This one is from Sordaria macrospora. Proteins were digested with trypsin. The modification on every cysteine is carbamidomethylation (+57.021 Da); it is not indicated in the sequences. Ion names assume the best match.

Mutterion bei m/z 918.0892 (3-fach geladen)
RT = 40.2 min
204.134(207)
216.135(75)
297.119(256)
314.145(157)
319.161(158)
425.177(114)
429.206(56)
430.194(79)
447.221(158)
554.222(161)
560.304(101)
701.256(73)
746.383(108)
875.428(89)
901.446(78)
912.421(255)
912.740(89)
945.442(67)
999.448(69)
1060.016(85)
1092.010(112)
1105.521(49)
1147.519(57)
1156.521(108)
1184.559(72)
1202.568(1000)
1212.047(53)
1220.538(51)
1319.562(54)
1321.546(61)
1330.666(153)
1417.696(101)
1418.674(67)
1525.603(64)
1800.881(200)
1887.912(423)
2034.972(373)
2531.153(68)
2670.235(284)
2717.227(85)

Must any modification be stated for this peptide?
Yes, it is modified: oxidation on M6 and deamidation on N22.

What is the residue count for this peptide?
It contains 24 residues.

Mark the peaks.
y2 at 204.134, y3 at 319.161, y4 at 447.221, y5 at 560.304, y6 at 746.383, y7 at 875.428, y9 at 1105.521, y10 at 1202.568, y11 at 1330.666, y12 at 1417.696, y16 at 1800.881, y17 at 1887.912, y18 at 2034.972, b3 at 314.145, y4-17 at 430.194, y10-18 at 1184.559, y20-17^2+ at 1147.519, b3-17 at 297.119, b4-17 at 425.177, b5-17 at 554.222, b6-17 at 701.256, precursor-17^3+ at 912.421, internal SK at 216.135

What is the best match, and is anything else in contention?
{"QGQQEM[Oxidation]FSGPTQSKPTEEWIQN[Deamidated]GK": "99%"}